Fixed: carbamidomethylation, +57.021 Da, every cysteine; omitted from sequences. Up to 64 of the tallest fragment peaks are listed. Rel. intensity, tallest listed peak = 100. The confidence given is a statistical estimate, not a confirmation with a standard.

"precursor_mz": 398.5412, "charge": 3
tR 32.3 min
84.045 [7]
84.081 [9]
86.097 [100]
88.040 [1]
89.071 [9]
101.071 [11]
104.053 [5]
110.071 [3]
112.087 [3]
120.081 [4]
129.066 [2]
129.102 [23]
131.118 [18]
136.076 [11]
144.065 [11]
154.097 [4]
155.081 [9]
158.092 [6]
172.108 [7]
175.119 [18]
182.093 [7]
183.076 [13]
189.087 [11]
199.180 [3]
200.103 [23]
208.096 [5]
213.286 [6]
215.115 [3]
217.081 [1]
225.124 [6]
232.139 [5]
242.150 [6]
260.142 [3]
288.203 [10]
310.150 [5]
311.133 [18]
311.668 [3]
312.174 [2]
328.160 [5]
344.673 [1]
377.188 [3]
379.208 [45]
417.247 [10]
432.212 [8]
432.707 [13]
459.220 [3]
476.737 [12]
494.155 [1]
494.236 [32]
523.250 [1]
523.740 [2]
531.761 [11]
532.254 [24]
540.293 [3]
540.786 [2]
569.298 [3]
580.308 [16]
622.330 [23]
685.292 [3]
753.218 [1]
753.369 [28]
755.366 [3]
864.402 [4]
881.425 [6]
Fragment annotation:
ion	m/z
Q-NH3 immonium	84.045
K-NH3 immonium	84.081
L/I immonium	86.097
D immonium	88.040
Q immonium	101.071
M immonium	104.053
R-NH3 immonium	112.087
F immonium	120.081
y1-NH3	158.092
QA-CO internal	172.108
y1	175.119
QA internal	200.103
y2-NH3	215.115
b2-NH3	225.124
y2	232.139
b2	242.150
MK internal	260.142
y5²⁺	311.668
QAQ internal	328.160
y6²⁺	377.188
y3	379.208
y7-H2O²⁺	432.212
y7-NH3²⁺	432.707
y8²⁺	476.737
y4	494.236
y9-H2O²⁺	531.761
y9-NH3²⁺	532.254
y5	622.330
y6	753.369
y7-NH3	864.402
y7	881.425
Top hit: LQAQMKDFGR
Estimated confidence: 99%
Not ruled out: none
Modified residues: none | Molecular formula: C51H84N16O15S | Theoretical neutral mass: 1192.6023 Da | Error: -0.4 ppm | Matched intensity: 66% | Taxon: Dreissena polymorpha

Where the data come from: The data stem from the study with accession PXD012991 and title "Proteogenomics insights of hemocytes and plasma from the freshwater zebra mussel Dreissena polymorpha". Derived from Dreissena polymorpha. The proteins had been digested by trypsin. Instrument = Q Exactive.